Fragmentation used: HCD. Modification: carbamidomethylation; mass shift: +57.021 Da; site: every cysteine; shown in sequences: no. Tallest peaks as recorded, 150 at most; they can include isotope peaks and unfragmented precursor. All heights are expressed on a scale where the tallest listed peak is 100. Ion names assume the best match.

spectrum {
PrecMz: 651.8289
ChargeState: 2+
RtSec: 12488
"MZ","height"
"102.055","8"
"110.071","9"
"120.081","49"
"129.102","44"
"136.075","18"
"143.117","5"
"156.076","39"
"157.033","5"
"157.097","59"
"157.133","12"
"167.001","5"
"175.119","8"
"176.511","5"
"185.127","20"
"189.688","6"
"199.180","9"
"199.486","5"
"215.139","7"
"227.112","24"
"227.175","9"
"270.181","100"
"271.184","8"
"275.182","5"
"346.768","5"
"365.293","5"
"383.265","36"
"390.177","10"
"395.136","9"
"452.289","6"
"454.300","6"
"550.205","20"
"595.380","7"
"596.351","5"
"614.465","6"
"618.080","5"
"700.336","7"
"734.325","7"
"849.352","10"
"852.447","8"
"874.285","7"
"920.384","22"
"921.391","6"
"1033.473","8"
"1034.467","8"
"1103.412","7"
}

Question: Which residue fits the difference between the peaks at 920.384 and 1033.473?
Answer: The step is 113.089; leucine or isoleucine (L/I) has residue mass 113.084 and matches it.

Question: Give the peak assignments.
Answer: y_1 156.076 | y_2 227.112 | y_3 390.177 | y_4 550.205 | y_6 734.325 | y_7 849.352 | y_8 920.384 | y_9 1033.473 | b_1 157.097 | b_2 270.181 | b_3 383.265 | b_4 454.300 | a_1 129.102 | internal LA-CO 157.133 | internal LA 185.127 | internal IL-CO 199.180 | internal IL 227.175 | internal CYA 395.136 | imm. H 110.071 | imm. Y 136.075 | b_2 isotope 271.184 | y_8 isotope 921.391 | y_9 isotope 1034.467

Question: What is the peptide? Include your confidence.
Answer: [+43.0058]-LILADALCYAH
Match confidence: 0.99

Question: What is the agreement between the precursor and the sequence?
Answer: theoretical_mz=651.8292; error=-0.4 ppm.

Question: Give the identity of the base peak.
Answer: m/z 270.181, ion b_2, the first 2 residues (LI), charge 1+.

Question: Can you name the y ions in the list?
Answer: y1, y2, y3, y4, y6, y7, y8 and y9.